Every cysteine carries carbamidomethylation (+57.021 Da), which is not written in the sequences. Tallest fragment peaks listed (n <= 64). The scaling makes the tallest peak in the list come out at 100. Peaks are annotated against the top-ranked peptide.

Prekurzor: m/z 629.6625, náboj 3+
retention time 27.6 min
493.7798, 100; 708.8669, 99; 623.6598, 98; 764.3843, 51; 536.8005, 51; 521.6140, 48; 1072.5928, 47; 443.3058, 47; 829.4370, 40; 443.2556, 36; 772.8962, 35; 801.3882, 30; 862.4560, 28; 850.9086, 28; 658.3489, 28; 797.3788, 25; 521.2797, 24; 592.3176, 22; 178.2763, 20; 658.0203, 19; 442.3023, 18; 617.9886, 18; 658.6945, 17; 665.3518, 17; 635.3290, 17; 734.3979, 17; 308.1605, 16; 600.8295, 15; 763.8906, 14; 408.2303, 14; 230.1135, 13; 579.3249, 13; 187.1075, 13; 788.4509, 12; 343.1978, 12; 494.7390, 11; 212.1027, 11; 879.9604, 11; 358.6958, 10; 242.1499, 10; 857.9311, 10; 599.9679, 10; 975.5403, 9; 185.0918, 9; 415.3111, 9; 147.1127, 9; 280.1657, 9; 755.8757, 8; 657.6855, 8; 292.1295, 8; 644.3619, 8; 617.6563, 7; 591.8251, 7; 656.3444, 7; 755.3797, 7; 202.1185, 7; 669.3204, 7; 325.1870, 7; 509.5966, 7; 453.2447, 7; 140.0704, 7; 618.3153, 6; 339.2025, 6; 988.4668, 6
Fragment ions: 147.1127 (y1) | 635.3290 (y5) | 734.3979 (y6) | 862.4560 (y7) | 975.5403 (y8) | 1072.5928 (y9) | 536.8005 (y9(2+)) | 600.8295 (y10(2+)) | 665.3518 (y11(2+)) | 708.8669 (y12(2+)) | 772.8962 (y13(2+)) | 829.4370 (y14(2+)) | 879.9604 (y15(2+)) | 230.1135 (b2) | 343.1978 (b3) | 358.6958 (y6-H2O(2+)) | 591.8251 (y10-H2O(2+)) | 592.3176 (y10-NH3(2+)) | 656.3444 (y11-H2O(2+)) | 763.8906 (y13-H2O(2+)) | 764.3843 (y13-NH3(2+)) | 212.1027 (b2-H2O) | 325.1870 (b3-H2O) | 453.2447 (b4-H2O) | 669.3204 (b6-H2O) | 797.3788 (b7-H2O) | 202.1185 (a2) | 623.6598 (parent-H2O(3+)) | 242.1499 (internal-LQ) | 339.2025 (internal-QPL)
Sequence: QTLQSEQPLQVARCTK
Confidence in the match: 99%
Modifications: only the fixed ones | Formula: C78H135N25O27S | Mass error: -1.2 ppm | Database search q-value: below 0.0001 | Measured neutral mass: 1885.966 Da | Order taken from the database: A12-T15

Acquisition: Species listed for the study: Homo sapiens and Mus musculus. Sample details: genotype: JMJD5 wild type. The proteins underwent trypsin digestion. The mass spectrometer used was Orbitrap Fusion Lumos, with HCD as the fragmentation method.